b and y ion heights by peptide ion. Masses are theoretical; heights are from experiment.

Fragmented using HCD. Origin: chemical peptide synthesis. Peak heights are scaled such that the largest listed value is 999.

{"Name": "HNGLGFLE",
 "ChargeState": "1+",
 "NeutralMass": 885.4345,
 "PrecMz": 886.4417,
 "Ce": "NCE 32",
 "ms2": [[252.109, 999, "b2"], [261.145, 110, "y2"], [309.131, 350, "b3"], [422.215, 400, "b4"], [479.236, 250, "b5"], [626.305, 519, "b6"], [635.340, 50, "y6"], [739.389, 360, "b7"], [749.383, 50, "y7"]]}

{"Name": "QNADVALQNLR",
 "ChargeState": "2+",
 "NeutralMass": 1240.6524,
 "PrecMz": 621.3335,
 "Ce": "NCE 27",
 "ms2": [[175.119, 60, "y1"], [243.109, 150, "b2"], [288.203, 40, "y2"], [314.146, 80, "b3"], [402.246, 140, "y3"], [407.251, 20, "y7++"], [429.173, 50, "b4"], [530.305, 310, "y4"], [599.278, 20, "b6"], [643.389, 460, "y5"], [714.426, 999, "y6"], [813.494, 310, "y7"], [928.521, 310, "y8"], [999.558, 320, "y9"], [1113.601, 60, "y10"]]}

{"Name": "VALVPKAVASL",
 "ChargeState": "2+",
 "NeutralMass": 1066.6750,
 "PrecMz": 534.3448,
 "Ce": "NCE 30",
 "ms2": [[132.102, 110, "y1"], [171.113, 370, "b2"], [219.134, 180, "y2"], [284.197, 609, "b3"], [290.171, 20, "y3"], [343.216, 80, "y7++"], [383.265, 90, "b4"], [588.372, 20, "y6"], [608.413, 30, "b6"], [679.450, 70, "b7"], [685.424, 999, "y7"], [778.519, 40, "b8"], [784.493, 150, "y8"], [849.556, 70, "b9"], [897.577, 150, "y9"], [936.588, 20, "b10"], [968.614, 50, "y10"]]}

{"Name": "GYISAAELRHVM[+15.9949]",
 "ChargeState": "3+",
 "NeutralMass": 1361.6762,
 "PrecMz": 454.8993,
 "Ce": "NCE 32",
 "ms2": [[166.053, 250, "y1"], [221.092, 250, "b2"], [265.122, 140, "y2"], [334.176, 20, "b3"], [336.187, 60, "y5++"], [400.708, 50, "y6++"], [402.181, 60, "y3"], [436.226, 220, "y7++"], [471.745, 300, "y8++"], [515.261, 999, "y9++"], [558.282, 110, "y4"], [571.803, 330, "y10++"], [671.366, 200, "y5"], [800.408, 210, "y6"], [871.445, 300, "y7"], [942.483, 180, "y8"], [1029.515, 190, "y9"]]}

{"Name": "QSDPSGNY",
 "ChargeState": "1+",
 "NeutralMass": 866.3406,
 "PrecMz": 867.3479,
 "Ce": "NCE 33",
 "ms2": [[216.098, 80, "b2"], [296.124, 100, "y2"], [331.125, 120, "b3"], [440.178, 70, "y4"], [537.230, 999, "y5"], [652.257, 100, "y6"], [686.274, 100, "b7"]]}

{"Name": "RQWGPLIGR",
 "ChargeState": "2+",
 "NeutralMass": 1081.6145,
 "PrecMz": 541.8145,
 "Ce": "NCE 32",
 "ms2": [[175.119, 999, "y1"], [528.268, 500, "b4"], [612.383, 250, "y6"], [738.405, 999, "b6"], [798.462, 500, "y7"], [851.489, 500, "b7"], [908.510, 500, "b8"], [926.521, 999, "y8"]]}

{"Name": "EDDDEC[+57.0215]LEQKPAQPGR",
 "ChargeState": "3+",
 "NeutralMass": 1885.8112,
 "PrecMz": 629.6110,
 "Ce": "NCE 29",
 "ms2": [[175.119, 80, "y1"], [232.140, 40, "y2"], [245.077, 100, "b2"], [313.174, 90, "y6++"], [329.193, 300, "y3"], [360.104, 50, "b3"], [377.222, 150, "y7++"], [505.773, 140, "y9++"], [528.289, 70, "y5"], [562.315, 220, "y10++"], [625.342, 999, "y6"], [642.330, 509, "y11++"], [706.851, 230, "y12++"], [753.437, 70, "y7"], [764.365, 180, "y13++"], [821.878, 180, "y14++"], [879.392, 60, "y15++"]]}

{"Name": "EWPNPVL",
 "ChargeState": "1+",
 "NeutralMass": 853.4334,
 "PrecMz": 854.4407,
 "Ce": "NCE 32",
 "ms2": [[231.170, 50, "y2"], [316.129, 120, "b2"], [328.223, 999, "y3"], [413.182, 30, "b3"], [442.266, 90, "y4"], [527.225, 20, "b4"], [539.319, 420, "y5"], [624.278, 20, "b5"], [723.346, 20, "b6"]]}

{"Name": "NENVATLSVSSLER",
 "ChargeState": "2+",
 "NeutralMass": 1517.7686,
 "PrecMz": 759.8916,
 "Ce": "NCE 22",
 "ms2": [[175.119, 40, "y1"], [244.093, 370, "b2"], [304.162, 40, "y2"], [358.136, 310, "b3"], [417.246, 30, "y3"], [457.204, 559, "b4"], [504.278, 130, "y4"], [528.241, 210, "b5"], [591.310, 310, "y5"], [629.289, 110, "b6"], [638.349, 40, "y12++"], [690.378, 180, "y6"], [702.870, 20, "y13++"], [742.373, 210, "b7"], [777.410, 669, "y7"], [829.405, 40, "b8"], [890.494, 320, "y8"], [928.473, 20, "b9"], [991.542, 539, "y9"], [1015.505, 30, "b10"], [1062.579, 999, "y10"], [1161.647, 160, "y11"], [1275.690, 190, "y12"]]}

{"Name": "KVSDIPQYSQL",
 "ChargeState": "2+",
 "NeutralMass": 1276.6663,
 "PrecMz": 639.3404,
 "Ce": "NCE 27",
 "ms2": [[132.102, 50, "y1"], [228.171, 30, "b2"], [260.160, 170, "y2"], [315.203, 30, "b3"], [347.193, 130, "y3"], [384.716, 40, "b7++"], [430.230, 100, "b4"], [466.248, 90, "b8++"], [509.764, 70, "b9++"], [510.256, 120, "y4"], [543.314, 999, "b5"], [573.793, 50, "b10++"], [638.314, 30, "y5"], [640.366, 40, "b6"], [735.367, 929, "y6"], [768.425, 440, "b7"], [848.451, 30, "y7"], [931.488, 340, "b8"], [1018.520, 240, "b9"], [1146.579, 100, "b10"]]}

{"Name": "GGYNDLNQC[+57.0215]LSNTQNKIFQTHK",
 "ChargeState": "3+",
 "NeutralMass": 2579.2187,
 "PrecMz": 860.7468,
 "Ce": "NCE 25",
 "ms2": [[147.113, 80, "y1"], [278.114, 270, "b3"], [284.172, 80, "y2"], [385.219, 110, "y3"], [507.183, 240, "b5"], [513.278, 90, "y4"], [622.841, 100, "y10++"], [660.346, 240, "y5"], [723.378, 260, "y12++"], [779.920, 190, "y13++"], [859.936, 480, "y14++"], [923.965, 500, "y15++"], [980.987, 999, "y16++"], [1015.568, 80, "y8"], [1037.529, 350, "y17++"], [1095.042, 430, "y18++"], [1152.063, 270, "y19++"], [1217.564, 110, "b21++"]]}